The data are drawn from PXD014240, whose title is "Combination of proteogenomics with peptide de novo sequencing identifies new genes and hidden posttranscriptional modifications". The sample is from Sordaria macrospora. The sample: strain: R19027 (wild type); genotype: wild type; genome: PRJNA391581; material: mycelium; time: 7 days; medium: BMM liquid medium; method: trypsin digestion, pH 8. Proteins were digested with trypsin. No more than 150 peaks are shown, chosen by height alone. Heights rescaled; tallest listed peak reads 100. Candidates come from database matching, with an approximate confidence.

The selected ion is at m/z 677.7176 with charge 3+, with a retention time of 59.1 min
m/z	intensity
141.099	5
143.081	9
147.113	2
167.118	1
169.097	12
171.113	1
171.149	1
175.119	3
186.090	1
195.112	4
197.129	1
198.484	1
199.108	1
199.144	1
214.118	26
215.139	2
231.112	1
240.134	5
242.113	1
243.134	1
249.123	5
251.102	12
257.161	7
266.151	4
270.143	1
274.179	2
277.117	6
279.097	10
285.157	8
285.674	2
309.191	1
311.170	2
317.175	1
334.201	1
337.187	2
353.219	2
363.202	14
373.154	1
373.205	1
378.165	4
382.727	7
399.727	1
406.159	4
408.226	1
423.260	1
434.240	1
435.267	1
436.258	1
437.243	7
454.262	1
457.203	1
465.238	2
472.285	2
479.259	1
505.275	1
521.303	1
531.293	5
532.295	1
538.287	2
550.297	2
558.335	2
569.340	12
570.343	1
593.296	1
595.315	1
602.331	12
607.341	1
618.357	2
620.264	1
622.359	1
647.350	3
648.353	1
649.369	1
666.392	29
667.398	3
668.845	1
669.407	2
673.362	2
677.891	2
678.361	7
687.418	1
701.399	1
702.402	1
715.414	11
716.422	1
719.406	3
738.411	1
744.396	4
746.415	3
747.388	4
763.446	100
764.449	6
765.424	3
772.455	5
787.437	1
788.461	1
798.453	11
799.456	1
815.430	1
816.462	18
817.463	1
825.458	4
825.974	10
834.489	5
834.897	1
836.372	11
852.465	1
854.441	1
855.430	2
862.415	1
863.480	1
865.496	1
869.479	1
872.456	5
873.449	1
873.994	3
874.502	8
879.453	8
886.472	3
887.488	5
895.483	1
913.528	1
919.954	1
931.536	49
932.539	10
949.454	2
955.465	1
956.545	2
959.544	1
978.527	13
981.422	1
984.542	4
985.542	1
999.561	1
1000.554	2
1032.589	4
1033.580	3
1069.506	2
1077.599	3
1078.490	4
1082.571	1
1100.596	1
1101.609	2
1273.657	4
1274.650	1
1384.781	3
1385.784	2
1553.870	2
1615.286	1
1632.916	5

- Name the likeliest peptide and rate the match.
  AAAAPPPAPAALTPAPPPPVTR, 0.99

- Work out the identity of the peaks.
  143.081 -> b2+, 167.118 -> int. PP-CO, 169.097 -> int. AP, 171.113 -> int. TP-CO, 175.119 -> y1+, 195.112 -> int. PP, 197.129 -> int. PV, 199.108 -> int. TP, 214.118 -> b3+, 215.139 -> int. LT, 240.134 -> int. AAP, 257.161 -> a4+, 266.151 -> int. APP, 270.143 -> int. TPA, 285.157 -> b4+, 311.170 -> int. AAAP, 337.187 -> int. AAPP, 353.219 -> int. PAAL, 363.202 -> int. APPP, 408.226 -> int. PAPAA, 434.240 -> int. PPAPA, 454.262 -> int. PAALT, 472.285 -> y4+, 479.259 -> b6+, 505.275 -> int. PPAPAA, 521.303 -> int. PAPAAL, 531.293 -> int. PPPAPA, 532.295 -> int. PPPAPA isotope, 569.340 -> y5+, 570.343 -> y5+ isotope, 647.350 -> b8+, 648.353 -> b8+ isotope, 649.369 -> y6-NH3+, 666.392 -> y6+, 667.398 -> y6+ isotope, 719.406 -> y15-H2O++, 744.396 -> b9+, 746.415 -> y7-NH3+, 763.446 -> y7+, 764.449 -> y7+ isotope, 815.430 -> b10+, 816.462 -> y8-H2O+, 817.463 -> y8-H2O+ isotope, 825.458 -> y17++, 834.489 -> y8+, 865.496 -> y18-NH3++, 873.994 -> y18++, 886.472 -> b11+, 913.528 -> y9-H2O+, 931.536 -> y9+, 932.539 -> y9+ isotope, 999.561 -> b12+, 1032.589 -> y10+, 1100.596 -> b13+, 1384.781 -> y14+, 1385.784 -> y14+ isotope, 1632.916 -> y17-NH3+

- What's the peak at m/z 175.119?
  m/z 175.119 represents y1+, namely the last residue (R), charge 1+.

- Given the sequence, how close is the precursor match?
  We calculate m/z 677.7177, so the error is -0.2 ppm.